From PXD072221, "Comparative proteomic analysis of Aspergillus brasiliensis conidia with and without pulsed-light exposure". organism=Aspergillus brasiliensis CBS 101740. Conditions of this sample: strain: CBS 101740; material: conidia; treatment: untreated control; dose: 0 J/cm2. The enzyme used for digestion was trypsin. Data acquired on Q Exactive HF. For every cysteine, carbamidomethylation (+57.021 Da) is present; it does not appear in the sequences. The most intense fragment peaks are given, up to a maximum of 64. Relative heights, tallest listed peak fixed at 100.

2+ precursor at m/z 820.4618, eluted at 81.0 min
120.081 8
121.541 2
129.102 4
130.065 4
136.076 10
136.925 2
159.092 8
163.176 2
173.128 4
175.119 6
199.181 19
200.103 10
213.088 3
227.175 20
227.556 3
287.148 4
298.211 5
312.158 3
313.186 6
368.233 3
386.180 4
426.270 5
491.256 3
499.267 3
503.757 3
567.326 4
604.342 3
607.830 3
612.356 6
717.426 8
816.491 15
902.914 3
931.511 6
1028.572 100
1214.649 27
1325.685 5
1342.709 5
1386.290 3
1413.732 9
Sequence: LLAQWPDVLLNTTR (secure, 99%)
Molecular formula: C75H122N20O21
Bond coverage: 10 of 13
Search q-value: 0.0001
Protein: arginine--tRNA ligase (ASPBRDRAFT_26772, A0A1L9UXA7)
Protein positions: 569-582
Taxon: Aspergillus brasiliensis
Residues the ladder does not order: N11-T13
Peak annotations:
  159.09 immonium W
  175.12 y1
  199.18 a2
  200.10 internal AQ
  213.09 internal PD
  227.18 b2
  298.21 b3
  313.19 internal LAQ
  386.18 internal AQW
  426.27 b4
  491.26 y4
  499.27 internal LAQW
  604.34 y5
  607.83 y10(2+)
  612.36 b5
  717.43 y6
  816.49 y7
  931.51 y8
  1028.57 y9
  1214.65 y10
  1325.69 y11-NH3
  1342.71 y11